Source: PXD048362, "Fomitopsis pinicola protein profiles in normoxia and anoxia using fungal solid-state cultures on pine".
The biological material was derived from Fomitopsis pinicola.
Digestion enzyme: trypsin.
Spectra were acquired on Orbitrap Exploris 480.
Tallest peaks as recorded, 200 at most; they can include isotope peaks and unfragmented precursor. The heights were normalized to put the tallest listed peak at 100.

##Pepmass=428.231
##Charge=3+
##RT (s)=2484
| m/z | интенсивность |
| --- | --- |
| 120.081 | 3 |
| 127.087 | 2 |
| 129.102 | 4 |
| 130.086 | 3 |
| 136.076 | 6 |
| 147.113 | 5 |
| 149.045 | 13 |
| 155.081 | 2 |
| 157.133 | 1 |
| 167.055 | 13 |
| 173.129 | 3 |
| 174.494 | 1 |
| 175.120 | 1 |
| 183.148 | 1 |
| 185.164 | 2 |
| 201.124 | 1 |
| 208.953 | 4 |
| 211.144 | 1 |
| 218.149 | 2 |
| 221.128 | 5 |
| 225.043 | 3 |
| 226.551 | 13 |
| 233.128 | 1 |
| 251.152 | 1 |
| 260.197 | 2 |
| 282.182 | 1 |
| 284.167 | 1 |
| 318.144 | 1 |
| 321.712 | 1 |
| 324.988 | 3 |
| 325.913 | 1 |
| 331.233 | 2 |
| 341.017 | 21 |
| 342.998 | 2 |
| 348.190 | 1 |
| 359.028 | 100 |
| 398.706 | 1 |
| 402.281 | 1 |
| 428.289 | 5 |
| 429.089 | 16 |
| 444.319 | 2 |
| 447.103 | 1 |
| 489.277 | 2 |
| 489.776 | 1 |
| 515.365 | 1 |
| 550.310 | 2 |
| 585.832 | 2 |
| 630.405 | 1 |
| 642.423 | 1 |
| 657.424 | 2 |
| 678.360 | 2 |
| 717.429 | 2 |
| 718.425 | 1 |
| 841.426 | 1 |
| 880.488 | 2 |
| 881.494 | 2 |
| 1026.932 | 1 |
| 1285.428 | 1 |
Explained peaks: y1 (175.120), y3 (402.281), y4 (515.365), y5 (630.405), y6 (717.429), y7 (880.488), y8²⁺ (489.277), a2 (221.128), imm. F (120.081), imm. Y (136.076), y8²⁺ isotope (489.776), y7 isotope (881.494)
Proposed sequence: TFGPYSDIKVR
How sure: 90%
Close rivals: none found
Mods: none | Elemental formula: C59H91N15O17 | Explained intensity: 10% | Bond coverage: 7 of 10 | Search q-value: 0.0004 | Source protein: Ketoreductase domain-containing protein (FOMPIDRAFT_67625, S8G615)
Further peaks fit a co-eluting peptide: LLHGEQYLAIK (3+, m/z 428.92): y1 (147.113), y2 (260.197), y3 (331.233), y4 (444.319), b6 (678.360), b7 (841.426)